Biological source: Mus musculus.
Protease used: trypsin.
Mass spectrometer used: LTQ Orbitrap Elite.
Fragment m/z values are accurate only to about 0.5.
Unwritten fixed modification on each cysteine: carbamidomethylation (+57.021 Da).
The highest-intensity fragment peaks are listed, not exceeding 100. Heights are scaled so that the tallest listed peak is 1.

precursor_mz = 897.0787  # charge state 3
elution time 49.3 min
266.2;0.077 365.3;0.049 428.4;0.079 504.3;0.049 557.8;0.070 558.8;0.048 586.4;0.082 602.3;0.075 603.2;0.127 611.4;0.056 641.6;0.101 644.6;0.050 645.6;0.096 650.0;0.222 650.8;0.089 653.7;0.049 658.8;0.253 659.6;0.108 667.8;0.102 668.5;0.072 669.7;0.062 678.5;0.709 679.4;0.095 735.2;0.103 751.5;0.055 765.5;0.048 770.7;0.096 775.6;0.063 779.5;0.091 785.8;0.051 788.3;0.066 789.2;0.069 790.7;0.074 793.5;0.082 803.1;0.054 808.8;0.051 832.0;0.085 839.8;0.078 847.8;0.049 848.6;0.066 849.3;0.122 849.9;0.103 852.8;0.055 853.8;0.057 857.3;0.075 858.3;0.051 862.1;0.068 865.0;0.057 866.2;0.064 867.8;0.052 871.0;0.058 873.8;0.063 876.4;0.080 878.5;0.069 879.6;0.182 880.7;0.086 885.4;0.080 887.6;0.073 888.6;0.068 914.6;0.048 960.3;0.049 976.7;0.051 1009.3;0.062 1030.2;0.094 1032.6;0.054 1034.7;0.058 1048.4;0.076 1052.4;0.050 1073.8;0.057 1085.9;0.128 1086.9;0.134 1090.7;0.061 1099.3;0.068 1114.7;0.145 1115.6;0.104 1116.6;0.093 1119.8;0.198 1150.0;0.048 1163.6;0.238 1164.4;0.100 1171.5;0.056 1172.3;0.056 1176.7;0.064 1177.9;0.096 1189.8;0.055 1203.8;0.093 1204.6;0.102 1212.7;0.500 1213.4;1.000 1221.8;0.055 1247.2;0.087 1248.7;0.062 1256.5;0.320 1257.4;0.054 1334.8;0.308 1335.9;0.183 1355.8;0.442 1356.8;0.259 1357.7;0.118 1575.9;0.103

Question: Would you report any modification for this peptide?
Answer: No, nothing to report.

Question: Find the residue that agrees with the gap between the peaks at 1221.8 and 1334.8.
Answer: A residue mass of 113.1, that of leucine or isoleucine (L/I), matches the observed gap of 113.0.

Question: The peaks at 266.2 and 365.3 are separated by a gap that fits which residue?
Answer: Here the gap is 99.1, a match for valine (V) with its residue mass of 99.1.

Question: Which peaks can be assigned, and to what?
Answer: y13++ = 678.5, b24++ = 1212.7, y13 = 1355.8, b25++ = 1256.5, b13 = 1334.8, y13 isotope = 1356.8, b13 isotope = 1335.9, y10 = 1114.7, y10 isotope = 1115.6, y14++ = 735.2, b16 = 1575.9, b13++ = 667.8, a6 = 645.6, b12-H2O or b24-H2O++ = 1203.8, b16-H2O++ = 779.5, b25-H2O++ = 1247.2, y11++ = 586.4, b18++ = 885.4, y2 = 266.2, y20++ = 1009.3, b12 = 1221.8, b9 = 976.7, y3 = 365.3

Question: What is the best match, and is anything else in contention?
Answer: SRTLSQSSESGTLPSGPPGHTMEVSC
Est. probability: 99%

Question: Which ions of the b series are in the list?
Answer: b9, b12, b13, b16, b18, b24 and b25.

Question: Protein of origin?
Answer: Protein NDRG2 (Ndrg2, Q9QYG0), residues 346 to 371.